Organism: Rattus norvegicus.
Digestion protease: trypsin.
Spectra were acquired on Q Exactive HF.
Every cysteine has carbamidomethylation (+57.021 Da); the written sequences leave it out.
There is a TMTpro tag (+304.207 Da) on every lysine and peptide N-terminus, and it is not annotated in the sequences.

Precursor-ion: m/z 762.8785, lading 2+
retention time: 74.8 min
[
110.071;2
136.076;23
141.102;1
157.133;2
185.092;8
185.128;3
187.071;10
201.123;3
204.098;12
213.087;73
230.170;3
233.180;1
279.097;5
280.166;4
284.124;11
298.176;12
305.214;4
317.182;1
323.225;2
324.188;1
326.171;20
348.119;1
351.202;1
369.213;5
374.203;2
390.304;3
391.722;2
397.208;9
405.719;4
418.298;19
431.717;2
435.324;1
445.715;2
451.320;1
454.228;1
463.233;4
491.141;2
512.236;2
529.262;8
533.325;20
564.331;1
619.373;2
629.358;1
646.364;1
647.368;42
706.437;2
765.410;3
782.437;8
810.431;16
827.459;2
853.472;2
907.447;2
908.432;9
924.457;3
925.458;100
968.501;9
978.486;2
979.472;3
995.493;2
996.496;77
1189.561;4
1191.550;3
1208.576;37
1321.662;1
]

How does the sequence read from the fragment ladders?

The 2+ precursor at m/z 762.8785 corresponds to a neutral mass of 1523.742 Da.

Start at 19.018 (water plus a proton) and follow the y series from the C-terminus:
y2 204.098: +185.080 = tentatively A + N, or G + Q, order unknown
y3 317.182: +113.084 = L/I
y5 529.262: +212.080 = tentatively D + P, order unknown
Difference between MH+ and the last y ion: 995.49 = a gap, left open

Reading the b ions from the N-terminus, with a proton (1.007) as the start:
b1 418.298: +417.291 = L/I with the terminal +304.21
b2 533.325: +115.027 = D
b3 647.368: +114.043 = N
b4 810.431: +163.063 = Y
b5 925.458: +115.027 = D
b6 996.496: +71.038 = A
b8 1208.576: +212.080 = tentatively D + P, order unknown
b9 1321.662: +113.086 = L/I
What is left from the last b ion to MH+ less water: 185.08 = tentatively A + N, or G + Q, order unknown

Together the steps give LDNYDA(212.080 Da)L(185.080 Da), with each open stretch written as its mass. Read L as L or I.

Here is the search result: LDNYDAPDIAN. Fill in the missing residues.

- PD: calculated 212.080, observed 212.080
- AN: calculated 185.080, observed 185.080
Peptide mass: 1523.743 Da (calculated).

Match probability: 99%
Labelled peaks: imm. Y at 136.076, internal-IA-CO at 157.133, internal-PD-CO at 185.092, internal-IA at 185.128, y2-NH3 at 187.071, y2 at 204.098, internal-PD at 213.087, internal-YD at 279.097, internal-DAP at 284.124, tag ion at 305.214, y3 at 317.182, internal-PDI at 326.171, a1 at 390.304, internal-APDI at 397.208, b1 at 418.298, y5-NH3 at 512.236, y5 at 529.262, b2 at 533.325, a3 at 619.373, b3-H2O at 629.358, b3 at 647.368, a4 at 782.437, b4 at 810.431, b5-H2O at 907.447, b5-NH3 at 908.432, b5 at 925.458, a6 at 968.501, b6-H2O at 978.486, b6-NH3 at 979.472, b6 at 996.496, b8-NH3 at 1191.550, b8 at 1208.576, b9 at 1321.662